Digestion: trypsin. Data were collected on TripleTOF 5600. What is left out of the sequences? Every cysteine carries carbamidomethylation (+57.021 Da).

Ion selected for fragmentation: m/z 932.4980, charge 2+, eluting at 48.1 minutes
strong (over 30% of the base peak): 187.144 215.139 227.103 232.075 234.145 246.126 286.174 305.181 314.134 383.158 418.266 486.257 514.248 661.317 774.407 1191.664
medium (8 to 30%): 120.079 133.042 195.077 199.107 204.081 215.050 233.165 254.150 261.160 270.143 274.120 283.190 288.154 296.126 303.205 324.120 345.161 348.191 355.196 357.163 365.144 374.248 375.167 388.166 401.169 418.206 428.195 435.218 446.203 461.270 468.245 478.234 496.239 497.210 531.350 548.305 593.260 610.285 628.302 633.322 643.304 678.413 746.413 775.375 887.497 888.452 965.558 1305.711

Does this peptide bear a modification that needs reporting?
No, none.

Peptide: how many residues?
Residue count: 17.

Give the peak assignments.
y2 +SK (234.145), y3 +A (305.181), y4 +I (418.266), y5 +I (531.350), y6 +F (678.413), y9 +SSL (965.558), y11 +PE (1191.664), y12 +N (1305.711), b2 +TL (215.139), b3 +A (286.174), b4 +C (446.203), y3-NH3 (288.154), b4-H2O (428.195), a2 (187.144), int(PES-H2O) (296.126), int(PES) (314.134), int(LAC) (345.161), int(SLF) (348.191), int(CLN) (388.166), int(PESS) (401.169), int(PESSL) (514.248), int(PESSLF) (661.317), imm(F) (120.079), imm(C(cam)) (133.042)

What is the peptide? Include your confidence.
  TLACLNPESSLFIIASK 99%

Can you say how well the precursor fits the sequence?
The theoretical value, m/z 932.4979, yields a relative error of +0.1 ppm.

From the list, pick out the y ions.
y2, y3, y4, y5, y6, y9, y11 and y12.

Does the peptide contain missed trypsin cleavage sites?
No missed cleavages.